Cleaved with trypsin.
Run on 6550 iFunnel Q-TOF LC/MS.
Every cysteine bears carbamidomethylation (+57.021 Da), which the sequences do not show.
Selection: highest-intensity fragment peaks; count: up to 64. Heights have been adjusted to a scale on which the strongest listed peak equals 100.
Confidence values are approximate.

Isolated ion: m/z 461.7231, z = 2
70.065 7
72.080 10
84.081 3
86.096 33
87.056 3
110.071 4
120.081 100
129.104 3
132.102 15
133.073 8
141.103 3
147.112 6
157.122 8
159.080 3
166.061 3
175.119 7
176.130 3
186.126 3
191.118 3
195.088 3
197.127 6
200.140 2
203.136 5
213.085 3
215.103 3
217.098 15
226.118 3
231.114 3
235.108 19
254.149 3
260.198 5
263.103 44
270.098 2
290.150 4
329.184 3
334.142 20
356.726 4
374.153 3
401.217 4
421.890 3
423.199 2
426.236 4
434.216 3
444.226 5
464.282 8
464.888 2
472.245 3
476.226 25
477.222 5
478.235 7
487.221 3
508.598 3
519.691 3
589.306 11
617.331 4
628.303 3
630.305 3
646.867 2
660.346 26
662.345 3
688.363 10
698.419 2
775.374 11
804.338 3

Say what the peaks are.
86.096 is Imm-L/I, 120.081 is Imm-F, 175.119 is y1, 235.108 is a2, 263.103 is b2, 290.150 is y2, 334.142 is b3, 476.226 is y3, 589.306 is y4, 660.346 is y5, 775.374 is y6

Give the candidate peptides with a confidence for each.
FDALWDR, 99%

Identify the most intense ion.
At m/z 120.081 the ion is Imm-F, which denotes the immonium ion of phenylalanine.

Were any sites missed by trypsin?
No missed cleavages.

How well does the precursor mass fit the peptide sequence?
The calculated value is m/z 461.7245, and the resulting error is -3.1 ppm.